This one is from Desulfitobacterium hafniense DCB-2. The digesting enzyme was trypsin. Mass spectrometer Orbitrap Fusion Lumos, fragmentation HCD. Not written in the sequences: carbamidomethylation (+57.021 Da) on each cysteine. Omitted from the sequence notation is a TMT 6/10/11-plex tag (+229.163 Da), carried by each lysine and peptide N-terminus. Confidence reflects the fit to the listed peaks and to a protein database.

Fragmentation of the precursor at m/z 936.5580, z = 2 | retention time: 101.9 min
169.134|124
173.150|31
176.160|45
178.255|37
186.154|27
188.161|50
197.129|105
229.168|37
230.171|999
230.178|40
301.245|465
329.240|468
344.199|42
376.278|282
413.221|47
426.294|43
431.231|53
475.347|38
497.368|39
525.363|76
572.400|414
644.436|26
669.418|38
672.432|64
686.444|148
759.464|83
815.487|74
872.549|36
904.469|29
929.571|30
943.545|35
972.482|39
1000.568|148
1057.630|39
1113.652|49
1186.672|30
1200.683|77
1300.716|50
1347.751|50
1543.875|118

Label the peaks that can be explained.
PV-CO internal	169.134
PV internal	197.129
whole tag	230.171
a1+	301.245
b1+	329.240
PVF internal	344.199
y1+	376.278
b2+	426.294
PVFS internal	431.231
y2+	475.347
a3+	497.368
b3+	525.363
y3+	572.400
a4+	644.436
y4-NH3+	669.418
b4+	672.432
y4+	686.444
b5+	759.464
y5+	815.487
b6+	872.549
b7+	929.571
y6+	943.545
y7+	1000.568
b8+	1057.630
y8+	1113.652
b9+	1186.672
y9+	1200.683
b10+	1300.716
y10+	1347.751
y12+	1543.875

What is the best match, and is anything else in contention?
VPVFSLGQENPVK [confident, 99%]